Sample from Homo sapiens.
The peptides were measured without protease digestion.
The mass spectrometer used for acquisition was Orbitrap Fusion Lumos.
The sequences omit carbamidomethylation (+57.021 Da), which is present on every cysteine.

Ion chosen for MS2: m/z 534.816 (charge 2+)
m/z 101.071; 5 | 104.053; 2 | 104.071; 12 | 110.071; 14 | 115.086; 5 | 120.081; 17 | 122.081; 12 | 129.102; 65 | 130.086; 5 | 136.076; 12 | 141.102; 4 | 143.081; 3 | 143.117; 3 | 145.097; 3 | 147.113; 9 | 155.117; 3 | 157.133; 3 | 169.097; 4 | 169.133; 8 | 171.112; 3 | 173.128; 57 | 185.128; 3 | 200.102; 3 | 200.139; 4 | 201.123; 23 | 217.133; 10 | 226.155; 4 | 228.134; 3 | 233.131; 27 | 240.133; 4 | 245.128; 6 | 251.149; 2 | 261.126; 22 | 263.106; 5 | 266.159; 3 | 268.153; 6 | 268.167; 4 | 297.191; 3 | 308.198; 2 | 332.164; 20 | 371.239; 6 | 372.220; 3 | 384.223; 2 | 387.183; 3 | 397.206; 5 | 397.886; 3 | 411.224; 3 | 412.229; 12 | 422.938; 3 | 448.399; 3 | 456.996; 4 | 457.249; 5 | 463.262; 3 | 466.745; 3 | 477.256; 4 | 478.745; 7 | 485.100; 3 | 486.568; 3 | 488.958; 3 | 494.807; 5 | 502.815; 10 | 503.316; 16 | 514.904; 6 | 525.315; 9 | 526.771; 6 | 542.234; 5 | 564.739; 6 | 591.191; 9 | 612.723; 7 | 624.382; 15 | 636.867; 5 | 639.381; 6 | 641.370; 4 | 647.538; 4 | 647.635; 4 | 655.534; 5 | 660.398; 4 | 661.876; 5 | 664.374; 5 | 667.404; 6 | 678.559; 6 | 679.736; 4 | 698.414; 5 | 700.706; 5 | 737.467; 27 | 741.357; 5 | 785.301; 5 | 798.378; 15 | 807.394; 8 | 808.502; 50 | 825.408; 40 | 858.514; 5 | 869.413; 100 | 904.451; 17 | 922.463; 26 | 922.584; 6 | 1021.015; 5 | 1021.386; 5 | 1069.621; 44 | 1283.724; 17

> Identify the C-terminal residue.
K = lysine.

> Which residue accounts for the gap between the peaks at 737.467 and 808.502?
For a gap of 71.035, the match is alanine (A), with residue mass 71.037.

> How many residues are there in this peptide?
Length: 9 residues.

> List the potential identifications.
#1 M[+15.9949]LALVLHQK | 0.99

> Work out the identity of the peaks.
{"y1-18": 129.102, "y7": 808.502, "a2": 233.131, "y6": 737.467, "b2": 261.126, "b3": 332.164, "y5": 624.382, "immonium H": 110.071, "y3": 412.229, "parent-64^2": 502.815, "y1": 147.113, "y4": 525.315, "y1-17": 130.086, "b8-64": 858.514, "immonium Q": 101.071, "b3-64": 268.167, "immonium M": 104.053}

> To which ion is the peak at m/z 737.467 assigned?
That peak, m/z 737.467, is y6: the last 6 residues (LVLHQK), charge 1+.